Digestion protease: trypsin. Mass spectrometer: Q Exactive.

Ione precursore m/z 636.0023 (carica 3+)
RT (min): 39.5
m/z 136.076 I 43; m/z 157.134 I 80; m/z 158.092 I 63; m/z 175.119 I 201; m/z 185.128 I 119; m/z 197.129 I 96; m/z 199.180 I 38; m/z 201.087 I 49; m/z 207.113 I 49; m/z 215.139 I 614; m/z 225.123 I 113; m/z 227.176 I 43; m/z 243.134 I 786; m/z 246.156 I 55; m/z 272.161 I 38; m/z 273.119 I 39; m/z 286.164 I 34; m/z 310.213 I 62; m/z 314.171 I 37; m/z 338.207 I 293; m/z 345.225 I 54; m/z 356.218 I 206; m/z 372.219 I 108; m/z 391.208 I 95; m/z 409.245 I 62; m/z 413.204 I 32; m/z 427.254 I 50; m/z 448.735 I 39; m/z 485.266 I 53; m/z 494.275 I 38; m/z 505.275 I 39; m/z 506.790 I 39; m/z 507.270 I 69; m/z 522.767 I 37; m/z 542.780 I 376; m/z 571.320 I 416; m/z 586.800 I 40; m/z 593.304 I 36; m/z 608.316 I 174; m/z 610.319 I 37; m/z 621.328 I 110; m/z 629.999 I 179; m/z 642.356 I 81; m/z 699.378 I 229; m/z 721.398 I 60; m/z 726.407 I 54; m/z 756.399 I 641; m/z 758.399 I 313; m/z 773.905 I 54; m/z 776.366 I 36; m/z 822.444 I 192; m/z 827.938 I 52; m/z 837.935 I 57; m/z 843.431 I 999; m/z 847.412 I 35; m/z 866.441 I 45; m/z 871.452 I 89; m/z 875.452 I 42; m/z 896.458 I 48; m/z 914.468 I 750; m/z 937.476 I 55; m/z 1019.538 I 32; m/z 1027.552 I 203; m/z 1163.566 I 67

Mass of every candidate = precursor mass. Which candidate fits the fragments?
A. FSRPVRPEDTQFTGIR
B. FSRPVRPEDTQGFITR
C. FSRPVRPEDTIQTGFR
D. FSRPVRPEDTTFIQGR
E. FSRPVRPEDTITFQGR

Best fit: E
Ion types: b and y; matched: 13 for A, 12 for B, 13 for C, 14 for D and 16 for E.

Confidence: 99%
Matched peaks: y1 = 175.119; y4 = 507.270; y5 = 608.316; y6 = 721.398; y7 = 822.444; y8 = 937.476; y10 = 1163.566; y13^2+ = 758.399; b3 = 391.208; b6^2+ = 372.219; b8^2+ = 485.266; b9^2+ = 542.780; b10^2+ = 593.304; b13^2+ = 773.905; b14^2+ = 837.935; b15^2+ = 866.441; y1-NH3 = 158.092; y14-NH3^2+ = 827.938; y15-NH3^2+ = 871.452; b6-NH3 = 726.407; a2 = 207.113; prec-H2O^3+ = 629.999
Probably mixed in: ELLASGGAPEVAR, 2+, precursor 635.34. Ions: b2 = 243.134; y2 = 246.156; y3 = 345.225; b3 = 356.218; b4 = 427.254; y5 = 571.320; y6 = 642.356; y7 = 699.378; y8 = 756.399; y9 = 843.431; y10 = 914.468; y11 = 1027.552